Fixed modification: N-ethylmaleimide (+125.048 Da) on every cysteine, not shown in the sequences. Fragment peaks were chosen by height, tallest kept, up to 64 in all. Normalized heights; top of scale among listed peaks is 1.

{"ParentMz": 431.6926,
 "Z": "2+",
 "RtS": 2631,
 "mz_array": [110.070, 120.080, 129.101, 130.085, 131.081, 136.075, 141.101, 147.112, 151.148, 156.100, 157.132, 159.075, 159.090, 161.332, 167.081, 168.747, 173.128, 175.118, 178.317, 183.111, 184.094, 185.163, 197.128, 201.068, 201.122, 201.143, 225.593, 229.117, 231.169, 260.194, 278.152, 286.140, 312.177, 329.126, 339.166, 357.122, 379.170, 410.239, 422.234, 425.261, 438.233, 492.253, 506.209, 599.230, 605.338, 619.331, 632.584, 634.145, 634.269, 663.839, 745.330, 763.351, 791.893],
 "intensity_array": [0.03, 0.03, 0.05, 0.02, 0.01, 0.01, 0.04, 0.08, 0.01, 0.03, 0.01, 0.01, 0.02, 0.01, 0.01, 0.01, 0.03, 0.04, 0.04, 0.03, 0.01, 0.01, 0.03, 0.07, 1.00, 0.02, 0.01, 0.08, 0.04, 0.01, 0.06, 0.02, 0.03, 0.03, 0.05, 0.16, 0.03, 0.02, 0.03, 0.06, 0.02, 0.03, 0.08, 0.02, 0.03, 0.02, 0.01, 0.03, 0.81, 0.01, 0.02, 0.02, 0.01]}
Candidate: DIGACMK
Confidence: 0.85
Modified residues: only the fixed ones; Elemental formula: C35H59N9O12S2; Mass error: -2.1 ppm; Share of listed intensity explained: 71%
Fragment ions: y1-H2O at 129.10, y1-NH3 at 130.09, y1 at 147.11, a2 at 201.12, b2 at 229.12, y2 at 278.15, b3 at 286.14, b4-H2O at 339.17, int GAC at 357.12, y3 at 506.21, y5 at 634.27

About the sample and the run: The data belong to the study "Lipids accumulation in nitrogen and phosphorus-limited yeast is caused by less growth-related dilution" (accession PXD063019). Organisms in this study: Yarrowia lipolytica and Rhodotorula toruloides. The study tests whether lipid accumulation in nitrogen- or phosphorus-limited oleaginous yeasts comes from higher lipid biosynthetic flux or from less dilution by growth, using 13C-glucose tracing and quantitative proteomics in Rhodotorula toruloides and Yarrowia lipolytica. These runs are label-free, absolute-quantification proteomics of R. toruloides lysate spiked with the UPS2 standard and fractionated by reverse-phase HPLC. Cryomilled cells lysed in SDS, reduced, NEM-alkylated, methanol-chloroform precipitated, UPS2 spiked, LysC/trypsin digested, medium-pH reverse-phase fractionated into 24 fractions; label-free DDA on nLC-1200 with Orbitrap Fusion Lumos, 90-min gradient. Recorded for this sample: strain: IFO0880; material: cells; method: label-free data-dependent acquisition, Orbitrap Fusion Lumos. Digestion was done with trypsin. Which fragmentation method? HCD.